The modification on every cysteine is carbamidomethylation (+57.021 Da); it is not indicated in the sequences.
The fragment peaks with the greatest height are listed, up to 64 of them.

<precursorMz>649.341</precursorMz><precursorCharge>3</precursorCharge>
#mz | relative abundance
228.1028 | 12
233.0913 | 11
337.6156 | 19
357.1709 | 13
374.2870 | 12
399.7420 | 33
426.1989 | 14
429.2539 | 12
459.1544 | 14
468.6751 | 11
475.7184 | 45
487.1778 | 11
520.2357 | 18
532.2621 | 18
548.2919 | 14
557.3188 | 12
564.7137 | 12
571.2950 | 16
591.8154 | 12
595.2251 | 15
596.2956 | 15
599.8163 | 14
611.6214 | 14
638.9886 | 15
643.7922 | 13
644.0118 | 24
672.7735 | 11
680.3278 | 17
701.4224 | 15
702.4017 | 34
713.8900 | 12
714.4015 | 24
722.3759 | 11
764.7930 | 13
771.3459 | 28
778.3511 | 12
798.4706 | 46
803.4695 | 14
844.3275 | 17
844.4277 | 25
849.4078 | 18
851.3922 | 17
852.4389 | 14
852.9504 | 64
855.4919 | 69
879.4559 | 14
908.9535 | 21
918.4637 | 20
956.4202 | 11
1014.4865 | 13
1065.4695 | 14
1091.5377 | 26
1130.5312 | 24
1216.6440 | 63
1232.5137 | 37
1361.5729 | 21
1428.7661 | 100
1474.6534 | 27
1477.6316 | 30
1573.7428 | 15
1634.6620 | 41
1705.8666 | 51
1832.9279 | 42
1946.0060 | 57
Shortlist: {"LENYPIPELGPNDVLLK and a sodium ion in place of a proton (+21.982 Da), position not fixed by the fragments": "good, 90%"}
Protein match: Sorbitol dehydrogenase (Sord, Q64442)
Location: 22-38
Protein's organism: Mus musculus
Assignments: 357.17 = b3, 399.74 = y7^2, 426.20 = internal PNDV, 520.24 = b4, 599.82 = y11-18^2, 701.42 = y6, 713.89 = y13^2, 798.47 = y7, 852.44 = y15^2, 855.49 = y8, 1091.54 = b9, 1130.53 = b10-18, 1216.64 = y11, 1474.65 = b13, 1573.74 = b14, 1832.93 = y16, 1946.01 = precursor

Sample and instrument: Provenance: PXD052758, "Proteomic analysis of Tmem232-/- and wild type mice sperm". The sample material stems from Mus musculus. Recorded for this sample: material: sperm from caudal epididymis; time: 8 weeks old; multiplexed genotypes: Tmem232 knockout and wild type. Proteolysis was carried out with trypsin. Measurements were performed with timsTOF Pro as the instrument. Fragment peaks have been charge-reduced to 1+ wherever their charge could be determined.